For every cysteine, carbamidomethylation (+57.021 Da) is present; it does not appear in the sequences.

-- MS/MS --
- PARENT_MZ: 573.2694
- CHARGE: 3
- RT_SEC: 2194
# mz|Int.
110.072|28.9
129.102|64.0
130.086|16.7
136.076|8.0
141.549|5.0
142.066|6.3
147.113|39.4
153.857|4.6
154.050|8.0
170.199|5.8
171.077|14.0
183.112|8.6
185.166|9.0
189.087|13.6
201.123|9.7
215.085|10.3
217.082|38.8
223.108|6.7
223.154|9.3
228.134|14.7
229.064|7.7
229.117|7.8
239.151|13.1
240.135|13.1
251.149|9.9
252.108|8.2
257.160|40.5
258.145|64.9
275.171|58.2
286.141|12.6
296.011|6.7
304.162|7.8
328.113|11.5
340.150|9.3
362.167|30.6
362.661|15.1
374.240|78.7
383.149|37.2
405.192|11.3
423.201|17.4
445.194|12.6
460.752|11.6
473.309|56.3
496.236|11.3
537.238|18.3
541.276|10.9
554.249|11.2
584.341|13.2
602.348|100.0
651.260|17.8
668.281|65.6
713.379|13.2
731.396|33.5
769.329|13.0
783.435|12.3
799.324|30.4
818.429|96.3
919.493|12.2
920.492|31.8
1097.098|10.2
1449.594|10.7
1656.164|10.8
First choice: MNHLGDMTSEEVVQK
ID confidence: high, 99%
Lower-ranked matches: none close
Formula: C70H116N20O26S2
Error: +3.1 ppm
Share of listed intensity explained: 75%
Bond coverage: 11 of 14
Organism: Homo sapiens
Precursor neutral mass: 1716.786 Da
What each peak is:
602.348  y5
818.429  y7
374.240  y3
668.281  b6
258.145  y2-NH3
129.102  y1-H2O
275.171  y2
473.309  y4
257.160  y2-H2O
147.113  y1
217.082  internal SE
383.149  b3
731.396  y6
799.324  b7
110.072  Imm-H
651.260  b6-NH3
423.201  internal HLGD
130.086  y1-NH3
228.134  internal VQ
171.077  internal TS-H2O
189.087  internal TS
713.379  y6-H2O
584.341  y5-H2O
445.194  internal SEEV
286.141  internal LGD
496.236  b4
251.149  internal HL
201.123  internal EV-CO
223.154  internal HL-CO
252.108  internal NH
229.117  internal EV
229.064  b2-NH3

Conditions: Organism(s): Homo sapiens. Fragmentation mode: HCD.